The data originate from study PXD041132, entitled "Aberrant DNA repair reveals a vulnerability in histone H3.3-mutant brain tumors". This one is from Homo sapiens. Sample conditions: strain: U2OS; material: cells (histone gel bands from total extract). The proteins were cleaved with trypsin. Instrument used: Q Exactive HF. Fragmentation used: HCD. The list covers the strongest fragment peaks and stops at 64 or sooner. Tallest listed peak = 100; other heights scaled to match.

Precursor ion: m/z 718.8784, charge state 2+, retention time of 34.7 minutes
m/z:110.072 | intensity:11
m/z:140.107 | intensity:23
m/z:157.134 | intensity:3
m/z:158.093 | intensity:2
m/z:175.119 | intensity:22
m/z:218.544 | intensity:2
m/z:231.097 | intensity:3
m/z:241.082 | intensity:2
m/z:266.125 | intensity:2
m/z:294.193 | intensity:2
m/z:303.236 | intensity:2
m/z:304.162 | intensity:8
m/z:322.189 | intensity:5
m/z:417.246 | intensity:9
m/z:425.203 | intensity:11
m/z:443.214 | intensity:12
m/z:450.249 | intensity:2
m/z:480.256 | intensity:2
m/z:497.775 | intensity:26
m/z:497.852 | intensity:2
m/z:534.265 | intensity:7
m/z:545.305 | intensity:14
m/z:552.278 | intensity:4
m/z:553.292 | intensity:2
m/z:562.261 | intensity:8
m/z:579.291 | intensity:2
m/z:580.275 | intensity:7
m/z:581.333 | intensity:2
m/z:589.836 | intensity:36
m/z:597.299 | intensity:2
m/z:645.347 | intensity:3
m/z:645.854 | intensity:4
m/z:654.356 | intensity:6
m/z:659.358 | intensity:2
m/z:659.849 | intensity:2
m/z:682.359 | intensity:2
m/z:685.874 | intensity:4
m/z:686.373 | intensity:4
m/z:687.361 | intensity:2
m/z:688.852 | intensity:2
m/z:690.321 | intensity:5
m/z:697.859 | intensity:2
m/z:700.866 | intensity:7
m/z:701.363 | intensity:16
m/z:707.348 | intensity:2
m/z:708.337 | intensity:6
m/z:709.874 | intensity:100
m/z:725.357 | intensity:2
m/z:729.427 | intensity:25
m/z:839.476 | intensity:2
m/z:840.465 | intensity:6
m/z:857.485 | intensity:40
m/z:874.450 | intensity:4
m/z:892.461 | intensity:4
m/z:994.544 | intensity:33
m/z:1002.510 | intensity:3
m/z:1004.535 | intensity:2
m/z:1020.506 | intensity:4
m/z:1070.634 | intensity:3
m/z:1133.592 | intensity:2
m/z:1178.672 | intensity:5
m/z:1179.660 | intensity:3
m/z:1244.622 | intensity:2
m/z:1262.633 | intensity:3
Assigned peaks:
y1	175.119
y2	304.162
y3	417.246
y4	545.305
y5	729.427
y6	857.485
y7	994.544
y7^2	497.775
y8	1178.672
y8^2	589.836
y9^2	654.356
b3	443.214
b4	580.275
b5	708.337
b6	892.461
b7	1020.506
b8	1133.592
b9	1262.633
y1-NH3	158.093
y6-H2O	839.476
y6-NH3	840.465
y9-H2O^2	645.347
b2-H2O	241.082
b3-H2O	425.203
b4-H2O	562.261
b5-H2O	690.321
b6-H2O	874.450
b7-H2O	1002.510
b9-H2O	1244.622
a2	231.097
a4	552.278
precursor-H2O^2	709.874
internal HQ	266.125
internal K[Propionyl]H-CO	294.193
internal K[Propionyl]H	322.189
internal K[Propionyl]HQ	450.249
internal EK[Propionyl]HQ	579.291
immonium H	110.072
y9-H2O^2 isotope	645.854
Suggested sequence: EEK[Propionyl]HQK[Propionyl]QLER - fairly confident
Modified residues: propionylation on K3 and propionylation on K6 | Formula: C61H101N19O21 | Error: +0.2 ppm | Bond coverage: 9 of 9 | Precursor neutral mass: 1435.742 Da | Residues the ladder does not order: none